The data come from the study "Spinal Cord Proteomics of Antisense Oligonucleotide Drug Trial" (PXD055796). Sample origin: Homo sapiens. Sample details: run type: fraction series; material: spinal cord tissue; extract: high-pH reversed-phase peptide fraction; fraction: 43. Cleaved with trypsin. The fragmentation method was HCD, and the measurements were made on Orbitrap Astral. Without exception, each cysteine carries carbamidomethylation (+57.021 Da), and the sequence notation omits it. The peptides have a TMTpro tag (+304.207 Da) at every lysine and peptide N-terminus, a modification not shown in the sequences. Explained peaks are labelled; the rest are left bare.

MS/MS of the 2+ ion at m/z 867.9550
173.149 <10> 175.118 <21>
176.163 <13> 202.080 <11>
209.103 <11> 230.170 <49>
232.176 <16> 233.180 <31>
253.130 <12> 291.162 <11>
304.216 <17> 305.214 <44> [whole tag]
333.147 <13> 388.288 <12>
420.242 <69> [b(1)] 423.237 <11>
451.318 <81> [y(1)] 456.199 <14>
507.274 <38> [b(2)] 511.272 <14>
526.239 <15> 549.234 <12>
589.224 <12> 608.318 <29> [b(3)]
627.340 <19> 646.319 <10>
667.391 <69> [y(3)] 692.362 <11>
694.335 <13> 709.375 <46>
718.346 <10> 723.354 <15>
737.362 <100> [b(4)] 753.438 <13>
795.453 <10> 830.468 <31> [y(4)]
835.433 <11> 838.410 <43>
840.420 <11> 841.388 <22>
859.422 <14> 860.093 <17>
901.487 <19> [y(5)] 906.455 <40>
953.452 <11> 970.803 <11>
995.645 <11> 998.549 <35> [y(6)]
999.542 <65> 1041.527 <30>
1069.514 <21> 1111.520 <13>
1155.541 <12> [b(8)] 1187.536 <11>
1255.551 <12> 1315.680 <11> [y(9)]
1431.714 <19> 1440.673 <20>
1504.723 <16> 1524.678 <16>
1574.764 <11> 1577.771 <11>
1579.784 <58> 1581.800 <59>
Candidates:
1. DSTEPAYSEK (near certain)
PTMs: only the fixed ones | Error: -0.8 ppm | Backbone bonds with an ion: 9 of 9 | Protein match: Elongation factor 1-alpha 2 (EEF1A2, Q05639) | Observed mass: 1733.895 Da | Termini: one end was not made by the enzyme